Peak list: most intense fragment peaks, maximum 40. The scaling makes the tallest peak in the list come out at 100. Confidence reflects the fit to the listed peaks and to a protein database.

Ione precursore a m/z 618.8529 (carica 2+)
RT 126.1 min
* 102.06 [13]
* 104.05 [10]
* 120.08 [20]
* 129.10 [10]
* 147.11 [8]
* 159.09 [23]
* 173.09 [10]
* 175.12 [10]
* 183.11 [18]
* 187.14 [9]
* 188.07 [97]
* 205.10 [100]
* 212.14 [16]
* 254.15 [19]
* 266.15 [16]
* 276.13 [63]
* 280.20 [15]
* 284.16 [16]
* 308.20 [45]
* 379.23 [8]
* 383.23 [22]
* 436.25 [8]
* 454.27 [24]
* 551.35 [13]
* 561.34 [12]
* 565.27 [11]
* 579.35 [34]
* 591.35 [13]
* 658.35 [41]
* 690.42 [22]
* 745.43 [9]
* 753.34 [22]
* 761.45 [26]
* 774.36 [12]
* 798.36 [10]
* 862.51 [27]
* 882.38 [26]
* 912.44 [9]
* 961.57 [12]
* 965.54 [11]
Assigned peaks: immonium W = 159.09, b(2)-H2O = 183.11, y(1) = 205.10, b(3)-H2O = 254.15, APP internal = 266.15, y(2) = 276.13, PSV internal = 284.16, PPI internal = 308.20, APPI internal = 379.23, PSVV internal = 383.23, PSVVA internal = 454.27, a(6) = 551.35, b(6)-H2O = 561.34, b(6) = 579.35, PPIPSV internal = 591.35, y(6) = 658.35, b(8)-H2O = 745.43, b(9) = 862.51, b(10) = 961.57, y(9) = 965.54
Peptide candidates:
1. LSAPPIPSVVAW (0.90)
Modifications: none
Molecular formula: C60H93N13O15
Theoretical neutral mass: 1235.6914 Da
Matched intensity: 59%
Bond coverage: 5 of 11
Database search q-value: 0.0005
Cleavage: one end was not made by the enzyme
Order not fixed by the main ion series: L1-A3, P4-I6, P7-V9

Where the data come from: A ground-truth metaproteomics dataset built to benchmark statistical methods for differential protein abundance. Six microbes were grown in biological quadruplicate under one or two conditions (temperature, light, medium, or closely related strains) and their peptides were mixed at defined ratios into three background matrices (mouse feces, sterile corn root, gnotobiotic mouse feces), giving 13 mixes of different complexity in quadruplicate; pure cultures were also measured. Proteolytic enzyme: trypsin. These are HCD spectra acquired on Orbitrap Exploris 480.